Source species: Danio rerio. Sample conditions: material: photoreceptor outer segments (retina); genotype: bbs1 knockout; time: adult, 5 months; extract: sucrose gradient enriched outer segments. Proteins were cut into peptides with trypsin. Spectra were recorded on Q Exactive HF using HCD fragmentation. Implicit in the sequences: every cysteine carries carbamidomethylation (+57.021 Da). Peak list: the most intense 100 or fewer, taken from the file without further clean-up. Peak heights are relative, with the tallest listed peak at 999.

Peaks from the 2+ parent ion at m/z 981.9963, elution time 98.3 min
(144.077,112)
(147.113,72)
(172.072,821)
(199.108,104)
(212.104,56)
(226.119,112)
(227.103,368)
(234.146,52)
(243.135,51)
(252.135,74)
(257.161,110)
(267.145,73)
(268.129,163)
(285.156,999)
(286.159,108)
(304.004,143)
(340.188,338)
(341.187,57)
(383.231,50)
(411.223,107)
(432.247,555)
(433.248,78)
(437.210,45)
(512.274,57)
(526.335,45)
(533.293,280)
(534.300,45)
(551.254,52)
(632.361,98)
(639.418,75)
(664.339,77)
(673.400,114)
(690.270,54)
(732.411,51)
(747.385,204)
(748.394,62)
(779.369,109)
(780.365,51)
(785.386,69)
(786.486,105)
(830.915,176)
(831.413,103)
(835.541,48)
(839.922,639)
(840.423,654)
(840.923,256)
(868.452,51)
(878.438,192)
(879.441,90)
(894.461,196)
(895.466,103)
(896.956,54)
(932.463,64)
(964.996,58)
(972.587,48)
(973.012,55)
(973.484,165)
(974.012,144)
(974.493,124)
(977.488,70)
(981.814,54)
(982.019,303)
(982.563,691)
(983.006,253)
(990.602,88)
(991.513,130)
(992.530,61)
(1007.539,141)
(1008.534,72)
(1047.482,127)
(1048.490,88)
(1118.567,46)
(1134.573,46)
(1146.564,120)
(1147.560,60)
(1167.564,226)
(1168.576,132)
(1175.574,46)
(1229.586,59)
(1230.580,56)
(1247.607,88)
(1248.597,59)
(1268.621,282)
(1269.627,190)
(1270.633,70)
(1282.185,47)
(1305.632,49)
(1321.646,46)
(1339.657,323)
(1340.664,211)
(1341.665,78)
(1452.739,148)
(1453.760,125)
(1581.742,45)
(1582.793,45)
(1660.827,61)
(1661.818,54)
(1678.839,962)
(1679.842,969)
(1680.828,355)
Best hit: NGIPELATCLFDVTPTSK
ID confidence: 0.99
PTMs: only the fixed ones
Elemental formula: C86H139N21O29S
Calculated mass: 1961.9768 Da
Precursor mass error: +0.6 ppm
Bond coverage: 14 of 17
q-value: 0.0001
Organism: Danio rerio
Order not fixed by the main ion series: N1-G2, P4-E5, P15-T16
Fragment ions: 144.077 is a2; 147.113 is y1; 172.072 is b2; 199.108 is int TP; 227.103 is int PE; 234.146 is y2; 243.135 is int EL; 257.161 is a3; 267.145 is b3-H2O; 268.129 is b3-NH3; 285.156 is b3; 286.159 is b3 M+1; 340.188 is int IPE; 411.223 is int PELA; 432.247 is y4; 433.248 is y4 M+1; 512.274 is int PELAT; 533.293 is y5; 534.300 is y5 M+1; 632.361 is y6; 747.385 is y7; 748.394 is y7 M+1; 830.915 is y15-H2O^2; 831.413 is y15-H2O^2 M+1; 839.922 is y15^2; 840.423 is y15^2 M+1; 840.923 is y15^2 M+2; 894.461 is y8; 895.466 is y8 M+1; 973.484 is p-NH3^2; 1007.539 is y9; 1008.534 is y9 M+1; 1167.564 is y10; 1168.576 is y10 M+1; 1268.621 is y11; 1269.627 is y11 M+1; 1270.633 is y11 M+2; 1321.646 is y12-H2O; 1339.657 is y12; 1340.664 is y12 M+1; 1341.665 is y12 M+2; 1452.739 is y13; 1660.827 is y15-H2O; 1661.818 is y15-H2O M+1; 1678.839 is y15; 1679.842 is y15 M+1